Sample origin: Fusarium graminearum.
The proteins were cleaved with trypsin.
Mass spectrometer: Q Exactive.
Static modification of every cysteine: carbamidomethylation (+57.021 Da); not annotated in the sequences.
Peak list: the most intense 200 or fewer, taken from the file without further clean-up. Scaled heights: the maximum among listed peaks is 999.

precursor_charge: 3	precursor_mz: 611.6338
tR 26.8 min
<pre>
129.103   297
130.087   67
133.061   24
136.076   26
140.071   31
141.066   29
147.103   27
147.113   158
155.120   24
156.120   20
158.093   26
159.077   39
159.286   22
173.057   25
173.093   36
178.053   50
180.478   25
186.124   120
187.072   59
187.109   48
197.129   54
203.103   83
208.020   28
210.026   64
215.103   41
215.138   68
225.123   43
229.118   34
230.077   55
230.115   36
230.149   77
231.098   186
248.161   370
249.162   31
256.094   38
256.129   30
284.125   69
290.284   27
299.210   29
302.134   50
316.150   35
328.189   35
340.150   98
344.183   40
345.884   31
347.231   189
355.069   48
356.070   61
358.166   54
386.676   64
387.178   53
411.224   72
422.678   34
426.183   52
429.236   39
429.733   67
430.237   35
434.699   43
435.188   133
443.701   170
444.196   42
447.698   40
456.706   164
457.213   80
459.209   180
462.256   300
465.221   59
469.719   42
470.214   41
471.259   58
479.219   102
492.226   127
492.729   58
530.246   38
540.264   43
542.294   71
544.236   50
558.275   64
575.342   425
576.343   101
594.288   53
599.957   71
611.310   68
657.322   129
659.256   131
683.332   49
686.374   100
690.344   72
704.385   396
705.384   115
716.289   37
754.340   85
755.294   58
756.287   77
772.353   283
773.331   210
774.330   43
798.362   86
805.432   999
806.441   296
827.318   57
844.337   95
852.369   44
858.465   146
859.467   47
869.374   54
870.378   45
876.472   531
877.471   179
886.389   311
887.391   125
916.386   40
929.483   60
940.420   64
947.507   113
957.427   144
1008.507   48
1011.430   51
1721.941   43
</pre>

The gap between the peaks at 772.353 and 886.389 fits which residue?
Gap of 114.036 observed, consistent with residue mass 114.043 for asparagine (N).

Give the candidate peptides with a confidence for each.
IGKGDADDNAATEIDVTK [secure]

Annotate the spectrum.
y1-H2O 129.103
y1-NH3 130.087
y1 147.113
int DA-CO 159.077
int GD 173.057
int AT 173.093
int GK 186.124
int DA 187.072
int DV-CO 187.109
int TE-CO 203.103
int DV 215.103
int ID 229.118
int DN 230.077
y2-H2O 230.149
int TE 231.098
y2 248.161
y2 13C 249.162
int ATE-H2O 284.125
b3 299.210
int ATE 302.134
int DVT 316.150
int IDV 328.189
y6-NH3(2+) 344.183
y3 347.231
b8(2+) 386.676
b8(2+) 13C 387.178
int IDVT 429.236
y8-H2O(2+) 429.733
y8-H2O(2+) 13C 430.237
b9-H2O(2+) 434.699
b9-NH3(2+) 435.188
b9(2+) 443.701
int TEID 459.209
y4 462.256
b10-H2O(2+) 470.214
b5 471.259
b10(2+) 479.219
b6 542.294
y5 575.342
y5 13C 576.343
b7 657.322
y6-H2O 686.374
y6 704.385
y6 13C 705.384
b8-H2O 754.340
b8 772.353
y7 805.432
y7 13C 806.441
y8-H2O 858.465
y8-H2O 13C 859.467
b9-NH3 869.374
b9-NH3 13C 870.378
y8 876.472
y8 13C 877.471
b9 886.389
b9 13C 887.391
y9-H2O 929.483
y9 947.507
b10 957.427
b11-NH3 1011.430

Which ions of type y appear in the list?
y1, y2, y3, y4, y5, y6, y7, y8 and y9.

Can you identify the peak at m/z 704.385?
m/z 704.385 corresponds to y6, i.e. the last 6 residues (EIDVTK), charge 1+.